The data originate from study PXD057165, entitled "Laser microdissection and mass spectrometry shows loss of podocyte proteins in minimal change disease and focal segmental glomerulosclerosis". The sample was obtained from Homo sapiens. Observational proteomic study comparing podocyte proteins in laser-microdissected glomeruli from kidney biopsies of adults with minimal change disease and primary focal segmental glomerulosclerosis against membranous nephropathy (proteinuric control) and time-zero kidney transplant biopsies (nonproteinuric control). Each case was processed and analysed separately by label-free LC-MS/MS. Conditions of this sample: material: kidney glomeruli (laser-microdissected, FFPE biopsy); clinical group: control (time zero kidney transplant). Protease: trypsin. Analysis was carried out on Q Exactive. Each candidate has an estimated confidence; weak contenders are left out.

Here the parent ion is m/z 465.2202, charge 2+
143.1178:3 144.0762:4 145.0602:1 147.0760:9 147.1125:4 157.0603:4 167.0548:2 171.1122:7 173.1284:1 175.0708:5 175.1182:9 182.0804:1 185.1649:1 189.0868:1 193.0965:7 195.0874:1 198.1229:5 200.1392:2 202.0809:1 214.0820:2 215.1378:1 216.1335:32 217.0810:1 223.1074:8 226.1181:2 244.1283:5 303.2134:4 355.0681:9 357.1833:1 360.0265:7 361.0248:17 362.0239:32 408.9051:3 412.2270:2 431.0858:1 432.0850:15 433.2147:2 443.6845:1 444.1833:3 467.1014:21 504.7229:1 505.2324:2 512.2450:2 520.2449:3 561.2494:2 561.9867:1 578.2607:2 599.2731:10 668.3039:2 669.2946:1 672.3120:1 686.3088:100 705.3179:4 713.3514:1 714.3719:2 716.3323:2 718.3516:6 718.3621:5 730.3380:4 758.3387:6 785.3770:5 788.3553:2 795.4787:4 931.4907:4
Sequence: (cam)-SVSSSSYR, 0.85
Formula: C37H60N12O16
Calculated monoisotopic mass: 928.4250 Da
Error: +0.9 ppm
Explained intensity: 45%
Bond coverage: 5 of 7
Organism: Homo sapiens
Observed mass: 928.426 Da
Fragment matches: 175.1182 = y1, 512.2450 = y4, 599.2731 = y5, 686.3088 = y6, 785.3770 = y7, 145.0602 = b1, 244.1283 = b2, 668.3039 = y6-18, 226.1181 = b2-18, 216.1335 = a2, 147.0760 = int SS-28, 157.0603 = int SS-18, 175.0708 = int SS